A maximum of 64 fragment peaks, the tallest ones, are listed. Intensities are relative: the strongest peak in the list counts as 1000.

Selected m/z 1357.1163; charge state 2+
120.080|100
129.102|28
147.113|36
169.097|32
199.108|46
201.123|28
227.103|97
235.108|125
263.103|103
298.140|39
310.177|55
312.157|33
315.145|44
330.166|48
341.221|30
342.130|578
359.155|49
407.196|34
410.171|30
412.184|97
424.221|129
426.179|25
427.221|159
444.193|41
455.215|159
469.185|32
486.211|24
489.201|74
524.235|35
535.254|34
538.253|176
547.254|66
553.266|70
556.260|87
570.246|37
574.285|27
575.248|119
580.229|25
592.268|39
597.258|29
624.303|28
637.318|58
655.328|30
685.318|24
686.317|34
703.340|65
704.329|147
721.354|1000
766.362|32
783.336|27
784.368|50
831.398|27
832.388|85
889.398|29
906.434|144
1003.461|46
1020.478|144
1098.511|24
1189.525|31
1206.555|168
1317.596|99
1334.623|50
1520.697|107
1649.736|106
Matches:
1. DFFPEDITVEWQWNGQPAENYK, very high
Calculated monoisotopic mass: 2712.2132 Da | Error: +1.8 ppm | Intensity explained: 81% | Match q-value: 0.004 | Residues the ladder does not order: D1-F2, P4-V9, G15-Q16
Assignments: immonium F at 120.080 | y1-H2O at 129.102 | y1 at 147.113 | PA internal at 169.097 | PE-CO internal at 199.108 | TV internal at 201.123 | PE internal at 227.103 | a2 at 235.108 | b2 at 263.103 | PAE internal at 298.140 | y2 at 310.177 | DIT-H2O internal at 312.157 | WQ internal at 315.145 | DIT internal at 330.166 | PED internal at 342.130 | y3-NH3 at 407.196 | b3 at 410.171 | PAEN internal at 412.184 | y3 at 424.221 | PEDI internal at 455.215 | QWNG internal at 486.211 | FPED internal at 489.201 | y4-H2O at 535.254 | y4 at 553.266 | PEDIT internal at 556.260 | PAENY internal at 575.248 | y5 at 624.303 | PEDITV internal at 655.328 | y6-H2O at 703.340 | y6-NH3 at 704.329 | y6 at 721.354 | y7-H2O at 831.398 | y7-NH3 at 832.388 | y8 at 906.434 | y9-NH3 at 1003.461 | y9 at 1020.478 | y10-NH3 at 1189.525 | y10 at 1206.555 | y11-NH3 at 1317.596 | y11 at 1334.623 | y12 at 1520.697 | y13 at 1649.736

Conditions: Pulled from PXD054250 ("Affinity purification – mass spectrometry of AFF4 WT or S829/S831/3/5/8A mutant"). Source organism: Homo sapiens. The sample: strain: HEK293T; material: cells; treatment: insulin; dose: 100 nM; time: 30 min; extract: anti-FLAG immunoprecipitation. The peptides result from digestion with trypsin. The peptides were measured on Orbitrap Fusion Lumos. The peak lists were processed by MaxQuant, which moves fragments of known charge to their 1+ m/z.